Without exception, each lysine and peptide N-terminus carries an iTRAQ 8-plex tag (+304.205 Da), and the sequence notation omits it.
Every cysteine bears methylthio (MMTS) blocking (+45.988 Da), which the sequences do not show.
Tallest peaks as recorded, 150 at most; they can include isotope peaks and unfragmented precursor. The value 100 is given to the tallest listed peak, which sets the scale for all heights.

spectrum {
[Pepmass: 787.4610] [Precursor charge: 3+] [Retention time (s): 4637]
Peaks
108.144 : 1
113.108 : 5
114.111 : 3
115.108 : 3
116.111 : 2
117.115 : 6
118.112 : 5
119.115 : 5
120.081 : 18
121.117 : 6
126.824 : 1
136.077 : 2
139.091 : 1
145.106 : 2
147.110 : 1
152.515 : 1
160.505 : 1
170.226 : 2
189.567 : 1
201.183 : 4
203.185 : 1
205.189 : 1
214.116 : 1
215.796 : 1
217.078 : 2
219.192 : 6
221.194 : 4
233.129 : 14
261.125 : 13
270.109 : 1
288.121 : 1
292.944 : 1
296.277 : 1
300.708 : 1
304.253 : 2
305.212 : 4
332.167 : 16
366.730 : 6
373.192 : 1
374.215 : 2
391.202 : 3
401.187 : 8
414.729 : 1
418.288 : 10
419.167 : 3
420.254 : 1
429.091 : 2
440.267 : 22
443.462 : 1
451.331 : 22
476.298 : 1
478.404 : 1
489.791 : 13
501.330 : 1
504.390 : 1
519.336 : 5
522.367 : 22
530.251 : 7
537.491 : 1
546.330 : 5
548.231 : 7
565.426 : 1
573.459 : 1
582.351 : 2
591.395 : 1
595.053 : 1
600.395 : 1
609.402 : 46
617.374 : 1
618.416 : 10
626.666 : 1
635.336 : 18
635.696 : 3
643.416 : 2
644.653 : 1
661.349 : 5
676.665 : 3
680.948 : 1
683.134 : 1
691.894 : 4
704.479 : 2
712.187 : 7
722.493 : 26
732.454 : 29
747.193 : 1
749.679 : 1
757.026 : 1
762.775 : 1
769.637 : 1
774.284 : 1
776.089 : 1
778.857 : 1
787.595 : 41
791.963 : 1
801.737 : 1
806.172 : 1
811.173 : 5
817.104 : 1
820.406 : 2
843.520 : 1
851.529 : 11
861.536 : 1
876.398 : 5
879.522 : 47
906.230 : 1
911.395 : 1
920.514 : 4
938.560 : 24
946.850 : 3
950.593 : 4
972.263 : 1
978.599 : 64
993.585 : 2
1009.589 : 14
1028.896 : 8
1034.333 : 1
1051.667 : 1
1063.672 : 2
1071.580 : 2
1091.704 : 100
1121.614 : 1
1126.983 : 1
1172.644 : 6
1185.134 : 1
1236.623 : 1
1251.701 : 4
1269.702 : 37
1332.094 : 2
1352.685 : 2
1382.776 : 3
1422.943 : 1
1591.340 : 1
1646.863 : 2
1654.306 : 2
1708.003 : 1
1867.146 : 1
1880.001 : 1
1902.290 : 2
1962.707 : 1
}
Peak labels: y(1) 451.331 | y(2) 522.367 | y(3) 609.402 | y(4) 722.493 | y(5) 851.529 | y(6) 938.560 | y(7) 1009.589 | y(8) 1172.644 | y(9) 1269.702 | y(9)(2+) 635.336 | y(10) 1382.776 | y(10)(2+) 691.894 | b(1) 418.288 | b(2) 519.336 | b(3) 618.416 | b(4) 732.454 | b(5) 879.522 | b(6) 978.599 | b(7) 1091.704 | y(3)-H2O 591.395 | y(4)-H2O 704.479 | y(6)-H2O 920.514 | y(9)-H2O 1251.701 | b(2)-H2O 501.330 | b(3)-H2O 600.395 | b(5)-H2O 861.536 | a(6) 950.593 | a(7) 1063.672 | internal-VN 214.116 | internal-PY-CO 233.129 | internal-PY 261.125 | internal-ASE-H2O 270.109 | internal-ASE 288.121 | internal-PYA 332.167 | internal-LPY 374.215 | internal-PYASE 548.231 | imm. Y 136.077 | intact tag 305.212 | reporter 113.108 | reporter 114.111 | reporter 115.108 | reporter 116.111 | reporter 117.115 | reporter 118.112 | reporter 119.115 | reporter 121.117
Proposed sequence: LTVNFVLPYASELSAK, 99%
Chemical formula: C96[13C]14H178N24[15N]2O30 | Monoisotopic mass: 2359.3613 Da | Precursor mass error: -0.0 ppm | Explained intensity: 71% | Bond coverage: 15 of 15 | Neutral mass: 2359.361 Da

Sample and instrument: The sample material stems from Vitis vinifera. The study examines how RNAi knockdown of the grape ASR gene VvMSA affects the nuclear proteome of embryogenic cells. Nuclear proteins from wild-type and VvMSA-RNAi cells, four biological replicates each, were split into three sequential extraction fractions. Each fraction set was compared by iTRAQ 8-plex after SCX peptide fractionation. The sample: strain: 41B embryogenic cell line; material: nuclei of embryogenic suspension cells; medium: half-strength MS medium with glycerol, maltose and naphthoxyacetic acid; extract: NaCl fraction (nucleosolic proteins); itraq mix: wild type (4 channels) and VvMSA-RNAi (4 channels). Digested with trypsin. The instrument used was LTQ Orbitrap Velos.